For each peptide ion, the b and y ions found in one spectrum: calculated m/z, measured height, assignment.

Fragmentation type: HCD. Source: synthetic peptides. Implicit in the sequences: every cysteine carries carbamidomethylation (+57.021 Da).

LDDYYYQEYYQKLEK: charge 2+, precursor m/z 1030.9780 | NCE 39
147.113 12 y1
229.118 31 b2
276.155 12 y2
344.145 100 b3
389.239 17 y3
507.209 9 b4
517.334 21 y4
645.393 7 y5
670.272 3 b5
808.456 9 y6
971.520 6 y7
1100.562 4 y8
1228.621 2 y9
1391.684 4 y10
1554.747 1 y11

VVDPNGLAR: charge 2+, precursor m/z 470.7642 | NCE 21
175.119 1 y1
199.144 55 b2
246.156 2 y2
265.656 1 y5^2
314.171 43 b3
359.240 1 y3
371.696 30 y7^2
411.224 1 b4
416.262 2 y4
421.230 3 y8^2
525.267 1 b5
530.305 3 y5
582.288 1 b6
627.357 62 y6
695.372 1 b7
742.384 100 y7
766.409 1 b8
841.453 8 y8

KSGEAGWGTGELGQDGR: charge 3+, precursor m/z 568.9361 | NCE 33
175.119 8 y1
216.134 1 b2
232.140 34 y2
238.117 1 y4^2
266.627 1 y5^2
323.169 5 y6^2
347.167 14 y3
358.672 2 b7^2
402.198 2 b4
437.706 1 b9^2
466.217 1 b10^2
473.235 5 b5
475.226 13 y4
530.257 10 b6
530.738 1 b11^2
532.247 100 y5
587.280 1 b12^2
645.331 42 y6
716.336 12 b7
773.358 12 b8
774.374 14 y7
831.396 21 y8
874.405 7 b9
931.427 7 b10
932.443 7 y9
989.465 6 y10
1060.469 20 b11

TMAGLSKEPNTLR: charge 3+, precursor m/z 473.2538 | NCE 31
175.119 12 y1
233.095 27 b2
288.203 2 y2
300.677 4 y5^2
304.133 4 b3
361.154 3 b4
389.251 3 y3
429.246 7 y7^2
472.762 32 y8^2
503.294 4 y4
529.304 8 y9^2
557.814 40 y10^2
593.333 100 y11^2
600.346 70 y5
658.853 7 y12^2
729.389 32 y6
818.408 1 b8
857.484 11 y7
944.516 16 y8

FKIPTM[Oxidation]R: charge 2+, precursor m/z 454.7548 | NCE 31
175.119 4 y1
260.631 4 y4^2
276.171 49 b2
317.173 2 y5^2
322.154 1 y2
381.221 5 y6^2
389.255 39 b3
423.202 2 y3
486.307 1 b4
520.255 100 y4
633.339 41 y5
761.434 2 y6